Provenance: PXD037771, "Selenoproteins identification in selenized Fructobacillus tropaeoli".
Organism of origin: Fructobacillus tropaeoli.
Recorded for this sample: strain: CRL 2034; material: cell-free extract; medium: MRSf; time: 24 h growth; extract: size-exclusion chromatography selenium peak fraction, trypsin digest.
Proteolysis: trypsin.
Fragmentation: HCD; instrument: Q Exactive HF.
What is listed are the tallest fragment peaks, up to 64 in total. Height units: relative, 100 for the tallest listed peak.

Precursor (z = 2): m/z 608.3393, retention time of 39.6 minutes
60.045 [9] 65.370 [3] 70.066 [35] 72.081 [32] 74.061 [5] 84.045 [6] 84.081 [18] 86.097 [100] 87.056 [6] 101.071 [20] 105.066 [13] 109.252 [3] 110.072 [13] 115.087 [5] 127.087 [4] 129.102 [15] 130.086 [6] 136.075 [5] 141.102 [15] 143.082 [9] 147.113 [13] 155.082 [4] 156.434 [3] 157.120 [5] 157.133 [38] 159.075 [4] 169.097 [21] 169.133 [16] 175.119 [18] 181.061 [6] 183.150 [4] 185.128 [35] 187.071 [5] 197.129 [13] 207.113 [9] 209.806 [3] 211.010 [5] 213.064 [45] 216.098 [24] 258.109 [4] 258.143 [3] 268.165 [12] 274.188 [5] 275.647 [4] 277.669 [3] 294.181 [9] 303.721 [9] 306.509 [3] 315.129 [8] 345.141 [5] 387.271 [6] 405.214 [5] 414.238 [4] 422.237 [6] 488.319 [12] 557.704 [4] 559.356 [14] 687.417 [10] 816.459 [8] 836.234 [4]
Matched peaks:
175.119: y1
274.188: y2
387.271: y3
488.319: y4
559.356: y5
687.417: y6
816.459: y7
185.128: b2
157.133: a2
345.141: int SQE
414.238: int QATL
60.045: immonium S
72.081: immonium V
74.061: immonium T
84.045: immonium E-H2O
86.097: immonium L/I
101.071: immonium Q
Best candidate: LASQEQATLVR
Conf.: 0.99
Other possibilities: -
Molecular formula: C51H90N16O18; Precursor mass error: +1.8 ppm; Cleavages seen: 8 of 10; From protein: Chromosome partition protein Smc (smc, A0ABN9YNC5); Organism: Fructobacillus tropaeoli; Stretches of unproven order: L1-A2, S3-Q4